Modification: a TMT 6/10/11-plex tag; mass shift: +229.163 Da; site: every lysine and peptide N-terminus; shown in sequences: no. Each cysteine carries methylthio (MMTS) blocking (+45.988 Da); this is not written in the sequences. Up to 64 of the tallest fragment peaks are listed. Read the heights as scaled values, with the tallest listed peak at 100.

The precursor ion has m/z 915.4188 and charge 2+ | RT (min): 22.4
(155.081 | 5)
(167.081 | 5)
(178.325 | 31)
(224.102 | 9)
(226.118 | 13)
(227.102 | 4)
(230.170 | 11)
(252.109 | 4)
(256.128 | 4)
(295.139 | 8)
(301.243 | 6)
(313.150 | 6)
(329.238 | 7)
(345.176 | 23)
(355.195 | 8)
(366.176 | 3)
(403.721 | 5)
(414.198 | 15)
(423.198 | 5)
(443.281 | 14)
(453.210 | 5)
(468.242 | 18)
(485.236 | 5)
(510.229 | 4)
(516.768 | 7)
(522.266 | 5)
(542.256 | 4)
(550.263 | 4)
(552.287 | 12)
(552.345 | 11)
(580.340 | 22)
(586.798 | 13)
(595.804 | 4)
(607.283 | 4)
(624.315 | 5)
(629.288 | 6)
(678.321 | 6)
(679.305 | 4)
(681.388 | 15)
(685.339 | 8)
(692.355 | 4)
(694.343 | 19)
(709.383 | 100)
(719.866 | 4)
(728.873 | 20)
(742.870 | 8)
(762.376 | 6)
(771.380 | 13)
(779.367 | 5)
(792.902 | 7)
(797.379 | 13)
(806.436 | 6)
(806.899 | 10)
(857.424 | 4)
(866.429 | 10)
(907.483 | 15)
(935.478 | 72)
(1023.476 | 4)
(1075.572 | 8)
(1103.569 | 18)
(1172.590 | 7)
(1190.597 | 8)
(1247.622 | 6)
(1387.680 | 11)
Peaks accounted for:
345.18: y4
329.24: b1 +V
443.28: b2 +N
580.34: b3 +H
709.38: b4 +E
806.44: b5 +P
935.48: b6 +E
1103.57: b8 +PA
552.29: b8++
1190.60: b9 +S
595.80: b9++
1247.62: b10 +G
624.32: b10++
414.20: y5-H3PO4
485.24: y6-H3PO4
542.26: y7-H3PO4
629.29: y8-H3PO4
797.38: y10-H3PO4
1023.48: y12-H3PO4
692.36: b4-NH3
1172.59: b9-H2O
586.80: b9-H2O++
1387.68: b12-H3PO4
694.34: b12-H3PO4++
742.87: b13-H3PO4++
771.38: b14-H3PO4++
806.90: b15-H3PO4++
301.24: a1
552.35: a3
681.39: a4
907.48: a6
1075.57: a8
866.43: p-H3PO4++
155.08: int PG
226.12: int PGA
227.10: int EP
252.11: int NH
256.13: int PAS
313.15: int PASG
230.17: intact tag
Best match: VNHEPEPASGAS[+79.9663]PGAT
ID confidence: high
Alternative assignments: -
Chemical formula: C71[13C]4H118N20[15N]O30P
Calculated mass: 1828.8196 Da
Share of listed intensity explained: 75%
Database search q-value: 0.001
Protein match: Myc box-dependent-interacting protein 1 (Bin1, O08539)
Termini: one end was not made by the enzyme

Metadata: Species sampled: Mus musculus. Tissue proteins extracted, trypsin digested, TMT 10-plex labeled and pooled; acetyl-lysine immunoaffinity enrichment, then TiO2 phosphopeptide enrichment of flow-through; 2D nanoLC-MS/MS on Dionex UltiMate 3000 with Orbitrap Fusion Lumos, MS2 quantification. Proteins were proteolysed with trypsin. Instrument for these spectra: Orbitrap Fusion Lumos.